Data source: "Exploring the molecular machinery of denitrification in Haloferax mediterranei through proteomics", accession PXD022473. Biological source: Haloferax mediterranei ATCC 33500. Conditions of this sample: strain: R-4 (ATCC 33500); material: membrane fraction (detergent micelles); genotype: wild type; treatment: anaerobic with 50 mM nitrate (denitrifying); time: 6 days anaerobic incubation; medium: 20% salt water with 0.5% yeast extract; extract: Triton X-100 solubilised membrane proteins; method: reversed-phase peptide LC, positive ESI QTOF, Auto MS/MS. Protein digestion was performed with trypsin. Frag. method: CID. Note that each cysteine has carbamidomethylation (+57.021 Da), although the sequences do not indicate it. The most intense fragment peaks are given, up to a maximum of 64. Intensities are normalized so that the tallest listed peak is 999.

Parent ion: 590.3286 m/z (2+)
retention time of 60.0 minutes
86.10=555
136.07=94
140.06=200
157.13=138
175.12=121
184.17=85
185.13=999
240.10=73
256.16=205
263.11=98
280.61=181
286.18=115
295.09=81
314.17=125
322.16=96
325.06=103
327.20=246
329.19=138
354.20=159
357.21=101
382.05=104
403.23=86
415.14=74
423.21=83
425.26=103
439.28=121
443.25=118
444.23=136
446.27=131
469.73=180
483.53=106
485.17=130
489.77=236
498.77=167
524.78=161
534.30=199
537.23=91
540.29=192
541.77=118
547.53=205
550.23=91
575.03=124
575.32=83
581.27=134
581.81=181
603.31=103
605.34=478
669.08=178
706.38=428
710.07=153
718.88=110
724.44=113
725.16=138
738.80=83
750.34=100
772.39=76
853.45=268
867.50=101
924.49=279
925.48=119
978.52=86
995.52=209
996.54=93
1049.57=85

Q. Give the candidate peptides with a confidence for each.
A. LAAAFTPAVYR, 0.99

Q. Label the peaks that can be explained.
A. 175.12 is y1, 605.34 is y5, 706.38 is y6, 853.45 is y7, 924.49 is y8, 995.52 is y9, 185.13 is b2, 256.16 is b3, 327.20 is b4, 575.32 is b6, 524.78 is y10-H2O 2+, 157.13 is a2, 581.81 is precursor-NH3 2+, 86.10 is immonium L/I